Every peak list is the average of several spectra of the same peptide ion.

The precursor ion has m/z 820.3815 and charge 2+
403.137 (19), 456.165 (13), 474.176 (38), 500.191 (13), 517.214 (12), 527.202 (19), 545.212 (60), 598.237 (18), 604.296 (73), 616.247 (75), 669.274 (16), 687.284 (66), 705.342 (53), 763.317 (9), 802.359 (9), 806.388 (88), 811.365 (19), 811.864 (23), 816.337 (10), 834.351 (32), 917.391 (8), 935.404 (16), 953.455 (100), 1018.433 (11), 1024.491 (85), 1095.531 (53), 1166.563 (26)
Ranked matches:
1. ADTDAAAAFTTPASSSR (prob. 0.99)
Mods: none; Elemental formula: C67H106N20O28; Theoretical neutral mass: 1638.7485 Da; Bond coverage: 8 of 16
Fragment annotation:
403.137 → b_4
456.165 → b_5-H2O
474.176 → b_5
517.214 → a_6
527.202 → b_6-H2O
545.212 → b_6
598.237 → b_7-H2O
604.296 → y_6
616.247 → b_7
669.274 → b_8-H2O
687.284 → b_8
705.342 → y_7
806.388 → y_8
811.365 → precursor-H2O^2
811.864 → precursor-NH3^2
816.337 → b_9-H2O
834.351 → b_9
917.391 → b_10-H2O
935.404 → b_10
953.455 → y_9
1018.433 → b_11-H2O
1024.491 → y_10
1095.531 → y_11
1166.563 → y_12

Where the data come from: Sample organism: Zea mays. Fragmentation was carried out by CID.